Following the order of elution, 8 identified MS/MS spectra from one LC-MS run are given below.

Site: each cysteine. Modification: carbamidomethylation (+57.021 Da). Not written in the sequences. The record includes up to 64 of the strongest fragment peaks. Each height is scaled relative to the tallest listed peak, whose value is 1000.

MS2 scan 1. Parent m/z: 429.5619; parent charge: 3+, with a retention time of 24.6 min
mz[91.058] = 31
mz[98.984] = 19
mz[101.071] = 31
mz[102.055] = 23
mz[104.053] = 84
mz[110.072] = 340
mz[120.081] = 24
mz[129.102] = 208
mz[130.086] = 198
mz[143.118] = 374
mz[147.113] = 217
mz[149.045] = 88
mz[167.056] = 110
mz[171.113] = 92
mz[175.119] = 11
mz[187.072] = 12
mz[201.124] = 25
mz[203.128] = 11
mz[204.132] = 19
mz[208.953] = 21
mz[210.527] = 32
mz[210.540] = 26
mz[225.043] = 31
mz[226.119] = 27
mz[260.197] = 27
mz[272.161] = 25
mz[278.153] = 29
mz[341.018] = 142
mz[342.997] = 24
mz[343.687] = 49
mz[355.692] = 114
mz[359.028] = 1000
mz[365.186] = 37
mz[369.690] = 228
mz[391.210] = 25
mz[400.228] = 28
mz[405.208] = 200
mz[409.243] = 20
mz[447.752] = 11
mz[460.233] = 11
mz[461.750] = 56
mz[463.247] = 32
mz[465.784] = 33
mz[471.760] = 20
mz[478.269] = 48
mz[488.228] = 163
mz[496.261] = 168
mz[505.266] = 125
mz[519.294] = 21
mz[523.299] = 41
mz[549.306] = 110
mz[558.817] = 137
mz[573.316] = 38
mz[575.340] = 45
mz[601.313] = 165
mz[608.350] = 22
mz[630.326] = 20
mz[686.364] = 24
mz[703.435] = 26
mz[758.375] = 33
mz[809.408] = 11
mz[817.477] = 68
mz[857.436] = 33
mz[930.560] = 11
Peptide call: MRAEIHALSMK
Conf.: 0.99
Explained intensity: 48%; Species: Cupriavidus necator
Matched peaks: 147.113 (y1); 278.153 (y2); 365.186 (y3); 478.269 (y4); 549.306 (y5); 686.364 (y6); 343.687 (y6(2+)); 400.228 (y7(2+)); 488.228 (b4); 601.313 (b5); 369.690 (b6(2+)); 809.408 (b7); 405.208 (b7(2+)); 461.750 (b8(2+)); 505.266 (b9(2+)); 129.102 (y1-18); 130.086 (y1-17); 496.261 (b9-18(2+)); 460.233 (a4); 573.316 (a5); 201.124 (int LS); 272.161 (int ALS); 102.055 (immonium E); 104.053 (immonium M); 110.072 (immonium H)
Likely interfering peptide: AVADINKSEVIK/3 at m/z 429.58, with 171.113 (b2); 260.197 (y2); 575.340 (y5); 703.435 (y6); 817.477 (y7); 930.560 (y8)

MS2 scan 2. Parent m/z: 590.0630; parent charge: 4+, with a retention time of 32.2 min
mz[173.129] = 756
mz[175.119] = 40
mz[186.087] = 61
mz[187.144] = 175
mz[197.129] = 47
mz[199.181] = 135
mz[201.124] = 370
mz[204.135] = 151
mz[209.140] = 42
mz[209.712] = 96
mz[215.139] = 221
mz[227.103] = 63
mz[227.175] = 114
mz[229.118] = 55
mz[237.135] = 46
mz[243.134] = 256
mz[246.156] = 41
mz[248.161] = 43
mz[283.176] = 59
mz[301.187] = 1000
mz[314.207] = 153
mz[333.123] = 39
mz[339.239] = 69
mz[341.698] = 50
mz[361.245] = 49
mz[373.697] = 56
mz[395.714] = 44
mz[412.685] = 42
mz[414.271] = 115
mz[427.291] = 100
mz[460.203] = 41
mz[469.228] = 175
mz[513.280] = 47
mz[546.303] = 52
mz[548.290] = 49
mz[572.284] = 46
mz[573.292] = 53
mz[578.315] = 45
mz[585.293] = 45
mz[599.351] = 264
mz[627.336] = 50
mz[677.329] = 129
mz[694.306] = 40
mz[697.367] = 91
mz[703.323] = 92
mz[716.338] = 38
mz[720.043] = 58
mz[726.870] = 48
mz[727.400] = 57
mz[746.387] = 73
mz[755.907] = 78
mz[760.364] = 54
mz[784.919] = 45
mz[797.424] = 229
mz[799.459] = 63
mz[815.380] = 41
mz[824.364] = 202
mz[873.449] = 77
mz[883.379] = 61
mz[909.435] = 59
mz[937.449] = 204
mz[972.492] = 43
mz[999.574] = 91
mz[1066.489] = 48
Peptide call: TVILIGHAGHPEVEGTM[Oxidation]GQIPGK
Conf.: 0.99
Explained intensity: 57%; Species: Cupriavidus necator
Matched peaks: 204.135 (y2); 301.187 (y3); 414.271 (y4); 599.351 (y6); 746.387 (y7); 373.697 (y7(2+)); 909.435 (y18(2+)); 201.124 (b2); 314.207 (b3); 427.291 (b4); 999.574 (b10); 727.400 (b14(2+)); 755.907 (b15(2+)); 972.492 (b19(2+)); 283.176 (y3-18); 341.698 (y7-64(2+)); 797.424 (b16-18(2+)); 173.129 (a2); 186.087 (int GQ); 199.181 (int IL-28); 227.103 (int PE); 227.175 (int IL); 229.118 (int EV); 333.123 (int M[Oxidation]GQ)
Likely interfering peptide: LEIM[Oxidation]EACGIK/2 at m/z 590.29, with 243.134 (b2); 548.290 (y5); 677.329 (y6); 824.364 (y7); 937.449 (y8); 1066.489 (y9)

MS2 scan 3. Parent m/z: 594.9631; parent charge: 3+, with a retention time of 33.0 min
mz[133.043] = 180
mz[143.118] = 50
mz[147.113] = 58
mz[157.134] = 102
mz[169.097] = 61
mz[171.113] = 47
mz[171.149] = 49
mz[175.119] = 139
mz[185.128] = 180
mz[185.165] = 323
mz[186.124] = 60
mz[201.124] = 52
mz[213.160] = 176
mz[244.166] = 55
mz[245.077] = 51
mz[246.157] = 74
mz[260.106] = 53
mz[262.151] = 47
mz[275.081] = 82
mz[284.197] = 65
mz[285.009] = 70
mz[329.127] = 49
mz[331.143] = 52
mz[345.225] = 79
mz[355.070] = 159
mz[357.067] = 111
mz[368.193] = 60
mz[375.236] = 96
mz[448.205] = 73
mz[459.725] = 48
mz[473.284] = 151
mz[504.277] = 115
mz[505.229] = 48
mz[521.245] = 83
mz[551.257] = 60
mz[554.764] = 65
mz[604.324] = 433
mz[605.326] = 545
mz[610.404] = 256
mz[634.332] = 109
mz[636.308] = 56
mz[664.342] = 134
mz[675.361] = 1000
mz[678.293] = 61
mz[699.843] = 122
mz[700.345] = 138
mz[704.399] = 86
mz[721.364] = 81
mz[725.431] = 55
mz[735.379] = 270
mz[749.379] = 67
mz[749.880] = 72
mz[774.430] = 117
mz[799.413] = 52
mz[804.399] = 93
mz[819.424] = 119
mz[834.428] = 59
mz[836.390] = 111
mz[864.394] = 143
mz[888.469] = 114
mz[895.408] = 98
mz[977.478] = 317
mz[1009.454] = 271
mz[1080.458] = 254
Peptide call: VAAHGDLACNVAMQVAR
Conf.: 0.99
Explained intensity: 42%; Species: Cupriavidus necator
Matched peaks: 175.119 (y1); 246.157 (y2); 345.225 (y3); 473.284 (y4); 604.324 (y5); 675.361 (y6); 774.430 (y7); 888.469 (y8); 171.113 (b2); 551.257 (b6); 664.342 (b7); 735.379 (b8); 368.193 (b8(2+)); 895.408 (b9); 448.205 (b9(2+)); 1009.454 (b10); 505.229 (b10(2+)); 554.764 (b11(2+)); 143.118 (a2); 331.143 (int AMQ); 133.043 (immonium C(cam))
Likely interfering peptide: NRYSISDEDVTELSR/3 at m/z 595.29, with 262.151 (y2); 375.236 (y3); 504.277 (y4); 521.245 (b4); 605.326 (y5); 634.332 (b5); 721.364 (b6); 819.424 (y7); 836.390 (b7); 1080.458 (b9)

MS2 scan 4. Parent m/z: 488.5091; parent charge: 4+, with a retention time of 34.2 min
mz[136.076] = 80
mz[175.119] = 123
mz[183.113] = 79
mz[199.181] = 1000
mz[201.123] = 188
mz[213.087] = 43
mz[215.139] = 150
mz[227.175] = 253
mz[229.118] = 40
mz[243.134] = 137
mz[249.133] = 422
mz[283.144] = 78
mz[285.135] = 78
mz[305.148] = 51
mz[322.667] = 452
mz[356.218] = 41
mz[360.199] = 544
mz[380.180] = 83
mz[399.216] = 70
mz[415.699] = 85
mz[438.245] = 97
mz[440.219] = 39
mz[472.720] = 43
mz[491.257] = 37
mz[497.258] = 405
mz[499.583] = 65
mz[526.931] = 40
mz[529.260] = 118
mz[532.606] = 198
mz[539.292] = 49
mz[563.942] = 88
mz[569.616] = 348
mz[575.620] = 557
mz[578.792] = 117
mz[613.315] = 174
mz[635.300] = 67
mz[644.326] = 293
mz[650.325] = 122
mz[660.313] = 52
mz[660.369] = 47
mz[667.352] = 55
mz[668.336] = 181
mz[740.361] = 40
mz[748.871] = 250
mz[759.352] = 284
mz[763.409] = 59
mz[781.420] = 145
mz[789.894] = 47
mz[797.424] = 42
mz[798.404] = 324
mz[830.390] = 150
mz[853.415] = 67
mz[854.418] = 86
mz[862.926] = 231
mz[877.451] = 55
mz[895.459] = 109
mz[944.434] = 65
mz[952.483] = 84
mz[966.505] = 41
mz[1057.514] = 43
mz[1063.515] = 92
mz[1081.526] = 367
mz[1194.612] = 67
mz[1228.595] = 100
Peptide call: IIEVARPDLNADFHGQR
Conf.: 0.99
Explained intensity: 71%; Species: Cupriavidus necator
Matched peaks: 175.119 (y1); 360.199 (y3); 497.258 (y4); 249.133 (y4(2+)); 644.326 (y5); 322.667 (y5(2+)); 759.352 (y6); 380.180 (y6(2+)); 830.390 (y7); 415.699 (y7(2+)); 944.434 (y8); 472.720 (y8(2+)); 1057.514 (y9); 529.260 (y9(2+)); 635.300 (y11(2+)); 748.871 (y13(2+)); 499.583 (y13(3+)); 798.404 (y14(2+)); 532.606 (y14(3+)); 862.926 (y15(2+)); 575.620 (y15(3+)); 613.315 (y16(3+)); 227.175 (b2); 356.218 (b3); 740.361 (y13-17(2+)); 789.894 (y14-17(2+)); 854.418 (y15-17(2+)); 199.181 (a2); 201.123 (int EV-28); 213.087 (int PD); 215.139 (int IE-28); 229.118 (int EV); 243.134 (int IE); 285.135 (int FH)

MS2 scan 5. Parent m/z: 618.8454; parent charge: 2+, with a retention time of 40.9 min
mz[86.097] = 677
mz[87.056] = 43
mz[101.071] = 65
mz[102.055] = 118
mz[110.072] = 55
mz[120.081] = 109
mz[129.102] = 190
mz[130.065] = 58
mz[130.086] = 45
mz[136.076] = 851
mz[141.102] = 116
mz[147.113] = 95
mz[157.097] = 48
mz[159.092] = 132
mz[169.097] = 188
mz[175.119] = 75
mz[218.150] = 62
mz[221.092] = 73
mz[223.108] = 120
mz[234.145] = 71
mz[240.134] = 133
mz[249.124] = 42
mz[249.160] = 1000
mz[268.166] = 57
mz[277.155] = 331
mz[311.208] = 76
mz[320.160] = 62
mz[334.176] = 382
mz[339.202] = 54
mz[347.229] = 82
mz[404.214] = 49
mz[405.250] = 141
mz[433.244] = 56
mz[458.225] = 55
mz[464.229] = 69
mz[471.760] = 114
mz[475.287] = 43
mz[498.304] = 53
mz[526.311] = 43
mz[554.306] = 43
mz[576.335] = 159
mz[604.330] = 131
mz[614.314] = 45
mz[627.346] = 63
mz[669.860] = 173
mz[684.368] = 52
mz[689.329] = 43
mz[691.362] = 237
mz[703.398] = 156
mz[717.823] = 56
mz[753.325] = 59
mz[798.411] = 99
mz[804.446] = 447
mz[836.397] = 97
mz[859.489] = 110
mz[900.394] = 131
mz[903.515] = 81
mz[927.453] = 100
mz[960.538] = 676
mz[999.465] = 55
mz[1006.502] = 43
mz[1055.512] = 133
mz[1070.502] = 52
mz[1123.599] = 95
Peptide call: LYGVIDTQLSK
Conf.: 0.99
Explained intensity: 64%; Species: Cupriavidus necator
Matched peaks: 147.113 (y1); 234.145 (y2); 347.229 (y3); 475.287 (y4); 576.335 (y5); 691.362 (y6); 804.446 (y7); 903.515 (y8); 960.538 (y9); 1123.599 (y10); 277.155 (b2); 334.176 (b3); 433.244 (b4); 129.102 (y1-18); 130.086 (y1-17); 249.160 (a2); 405.250 (a4); 157.097 (int GV); 221.092 (int YG); 320.160 (int YGV); 458.225 (int IDTQ); 86.097 (immonium L/I); 101.071 (immonium Q); 136.076 (immonium Y)

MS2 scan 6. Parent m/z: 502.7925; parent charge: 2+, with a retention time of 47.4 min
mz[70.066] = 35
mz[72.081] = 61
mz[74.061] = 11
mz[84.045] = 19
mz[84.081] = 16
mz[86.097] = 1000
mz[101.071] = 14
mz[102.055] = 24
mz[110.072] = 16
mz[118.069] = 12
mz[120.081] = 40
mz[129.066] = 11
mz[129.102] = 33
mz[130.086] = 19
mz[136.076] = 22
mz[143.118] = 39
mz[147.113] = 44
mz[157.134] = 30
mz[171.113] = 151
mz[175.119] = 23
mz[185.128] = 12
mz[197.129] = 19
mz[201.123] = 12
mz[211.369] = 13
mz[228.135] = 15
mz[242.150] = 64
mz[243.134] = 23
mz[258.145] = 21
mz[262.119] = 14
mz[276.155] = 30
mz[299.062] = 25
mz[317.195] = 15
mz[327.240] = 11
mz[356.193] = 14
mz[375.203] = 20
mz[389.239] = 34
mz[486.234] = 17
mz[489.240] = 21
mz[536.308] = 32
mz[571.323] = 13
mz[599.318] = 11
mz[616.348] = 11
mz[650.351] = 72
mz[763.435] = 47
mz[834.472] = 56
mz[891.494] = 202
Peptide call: IGALNFLEK
Conf.: 0.90
Explained intensity: 87%
Matched peaks: 147.113 (y1); 276.155 (y2); 389.239 (y3); 536.308 (y4); 650.351 (y5); 763.435 (y6); 834.472 (y7); 891.494 (y8); 171.113 (b2); 242.150 (b3); 616.348 (b6); 129.102 (y1-18); 130.086 (y1-17); 258.145 (y2-18); 599.318 (b6-17); 143.118 (a2); 101.071 (int GA-28); 129.066 (int GA); 157.134 (int AL-28); 185.128 (int AL); 228.135 (int LN); 243.134 (int LE); 262.119 (int NF); 356.193 (int GALN); 375.203 (int LNF); 84.045 (immonium E-18); 84.081 (immonium K-17); 86.097 (immonium L/I); 102.055 (immonium E); 120.081 (immonium F)

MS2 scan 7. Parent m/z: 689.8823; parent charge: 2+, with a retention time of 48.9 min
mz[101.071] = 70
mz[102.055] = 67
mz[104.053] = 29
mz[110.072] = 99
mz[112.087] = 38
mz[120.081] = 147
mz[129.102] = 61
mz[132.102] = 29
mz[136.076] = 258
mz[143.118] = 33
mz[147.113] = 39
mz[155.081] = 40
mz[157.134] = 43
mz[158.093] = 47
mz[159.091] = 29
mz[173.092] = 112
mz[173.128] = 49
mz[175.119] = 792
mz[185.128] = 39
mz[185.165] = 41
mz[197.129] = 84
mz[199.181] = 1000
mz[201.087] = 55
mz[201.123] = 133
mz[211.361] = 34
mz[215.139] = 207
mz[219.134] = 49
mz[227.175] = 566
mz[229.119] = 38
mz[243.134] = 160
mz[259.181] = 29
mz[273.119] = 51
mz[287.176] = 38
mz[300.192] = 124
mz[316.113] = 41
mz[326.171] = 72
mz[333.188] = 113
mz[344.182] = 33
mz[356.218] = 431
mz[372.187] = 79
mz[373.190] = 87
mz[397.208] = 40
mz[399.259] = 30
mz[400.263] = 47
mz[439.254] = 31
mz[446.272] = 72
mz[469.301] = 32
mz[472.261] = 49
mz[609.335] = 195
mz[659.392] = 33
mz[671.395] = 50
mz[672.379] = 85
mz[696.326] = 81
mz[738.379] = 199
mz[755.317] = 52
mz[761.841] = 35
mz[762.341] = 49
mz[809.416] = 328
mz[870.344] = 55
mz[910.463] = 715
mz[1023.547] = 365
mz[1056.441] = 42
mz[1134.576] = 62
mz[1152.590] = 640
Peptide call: LIEITAEYLGTR
Conf.: 0.99
Explained intensity: 76%
Matched peaks: 175.119 (y1); 333.188 (y3); 446.272 (y4); 609.335 (y5); 738.379 (y6); 809.416 (y7); 910.463 (y8); 1023.547 (y9); 1152.590 (y10); 227.175 (b2); 356.218 (b3); 469.301 (b4); 158.093 (y1-17); 1134.576 (y10-18); 199.181 (a2); 155.081 (int TA-18); 173.092 (int TA); 197.129 (int IT-18); 201.087 (int AE); 215.139 (int IT); 243.134 (int IE); 326.171 (int EIT-18); 344.182 (int EIT); 102.055 (immonium E); 112.087 (immonium R-17); 136.076 (immonium Y)

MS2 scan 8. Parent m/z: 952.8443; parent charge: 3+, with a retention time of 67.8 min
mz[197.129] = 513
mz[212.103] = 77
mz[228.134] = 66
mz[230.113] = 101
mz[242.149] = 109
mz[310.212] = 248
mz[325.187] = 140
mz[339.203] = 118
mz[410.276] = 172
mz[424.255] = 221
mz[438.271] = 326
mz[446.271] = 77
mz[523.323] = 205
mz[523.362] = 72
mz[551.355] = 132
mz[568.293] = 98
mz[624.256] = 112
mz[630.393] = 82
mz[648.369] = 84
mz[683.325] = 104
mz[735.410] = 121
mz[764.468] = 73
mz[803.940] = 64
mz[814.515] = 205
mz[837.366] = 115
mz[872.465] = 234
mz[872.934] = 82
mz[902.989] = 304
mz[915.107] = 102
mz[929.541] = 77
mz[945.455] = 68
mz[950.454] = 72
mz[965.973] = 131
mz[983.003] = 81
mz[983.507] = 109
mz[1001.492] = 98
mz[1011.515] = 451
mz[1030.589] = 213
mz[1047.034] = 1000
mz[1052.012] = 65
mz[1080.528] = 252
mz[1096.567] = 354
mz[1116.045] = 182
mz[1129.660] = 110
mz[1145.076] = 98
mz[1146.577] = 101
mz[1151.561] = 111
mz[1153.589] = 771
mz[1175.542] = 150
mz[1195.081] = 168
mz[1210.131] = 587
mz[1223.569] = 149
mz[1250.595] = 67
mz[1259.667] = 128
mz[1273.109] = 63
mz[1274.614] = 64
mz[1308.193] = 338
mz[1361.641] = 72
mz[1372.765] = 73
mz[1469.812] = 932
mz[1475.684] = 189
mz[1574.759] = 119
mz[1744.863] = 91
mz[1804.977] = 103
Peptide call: AGLPVINVAGCPTHPGWVTDALALLSAR
Conf.: 0.99
Explained intensity: 74%
Matched peaks: 446.271 (y4); 630.393 (y6); 814.515 (y8); 929.541 (y9); 1030.589 (y10); 1129.660 (y11); 1372.765 (y13); 1469.812 (y14); 735.410 (y14(2+)); 803.940 (y15(2+)); 1804.977 (y17); 902.989 (y17(2+)); 983.003 (y18(2+)); 1011.515 (y19(2+)); 1047.034 (y20(2+)); 1096.567 (y21(2+)); 1153.589 (y22(2+)); 1210.131 (y23(2+)); 1259.667 (y24(2+)); 1308.193 (y25(2+)); 872.465 (y25(3+)); 242.149 (b3); 339.203 (b4); 438.271 (b5); 551.355 (b6); 764.468 (b8); 1145.076 (y22-17(2+)); 648.369 (b7-17); 410.276 (a5); 523.362 (a6); 197.129 (int PV); 228.134 (int IN); 310.212 (int LPV); 424.255 (int PVIN); 523.323 (int PVINV); 983.507 (y18(2+) isotope)

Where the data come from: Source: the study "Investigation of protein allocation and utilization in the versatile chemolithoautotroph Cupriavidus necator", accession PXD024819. The specimen is from Cupriavidus necator H16. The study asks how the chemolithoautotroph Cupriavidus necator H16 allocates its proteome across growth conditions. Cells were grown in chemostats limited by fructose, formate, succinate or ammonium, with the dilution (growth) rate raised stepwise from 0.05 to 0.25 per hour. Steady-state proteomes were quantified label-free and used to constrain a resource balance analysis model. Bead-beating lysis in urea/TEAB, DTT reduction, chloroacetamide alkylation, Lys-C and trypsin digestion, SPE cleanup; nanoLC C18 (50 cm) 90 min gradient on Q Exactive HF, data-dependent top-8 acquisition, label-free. Recorded for this sample: strain: H16 (DSM 428); genome: GCA_000009285.2; material: whole cells; setting: chemostat steady state; medium: minimal medium, ammonium limitation (fructose carbon source); dilution rate: 0.20 per hour. The proteins underwent trypsin digestion. Instrument = Q Exactive HF; fragmentation = HCD.